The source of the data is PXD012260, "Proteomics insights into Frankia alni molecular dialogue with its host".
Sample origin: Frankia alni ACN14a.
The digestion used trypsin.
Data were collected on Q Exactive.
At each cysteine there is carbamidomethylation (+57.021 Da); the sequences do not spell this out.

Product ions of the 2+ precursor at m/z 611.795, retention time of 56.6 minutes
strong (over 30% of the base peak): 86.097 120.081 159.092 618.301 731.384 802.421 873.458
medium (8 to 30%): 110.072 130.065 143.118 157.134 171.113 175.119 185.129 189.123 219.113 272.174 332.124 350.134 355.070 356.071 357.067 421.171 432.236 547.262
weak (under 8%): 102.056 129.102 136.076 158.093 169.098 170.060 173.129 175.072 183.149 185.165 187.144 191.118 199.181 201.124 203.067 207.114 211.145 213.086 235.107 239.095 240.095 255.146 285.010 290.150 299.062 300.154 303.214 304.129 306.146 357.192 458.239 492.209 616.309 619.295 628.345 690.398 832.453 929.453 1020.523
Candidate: DSFAALADAWR (prob. 99%)
Molecular formula: C55H79N15O17
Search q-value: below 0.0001
Species: Frankia alni
Measured neutral mass: 1221.575 Da
Interpreted peaks:
imm(F): 120.081
imm(L/I): 86.097
y7+: 802.421
y5+: 618.301
y6+: 731.384
imm(W): 159.092
y8+: 873.458
b3-H2O+: 332.124
y3+: 432.236
y1+: 175.119
b3+: 350.134
y4+: 547.262
int(AL-CO): 157.134
b4+: 421.171
int(FA): 219.113
int(AL): 185.129
b2+: 203.067
a2+: 175.072
int(FAA): 290.150
y6-H2O++: 357.192
int(FA-CO): 191.118
b5+: 492.209
int(SF): 235.107
y9+: 1020.523
int(SF-CO): 207.114
int(SFA): 306.146
y1-NH3+: 158.093
int(LAD): 300.154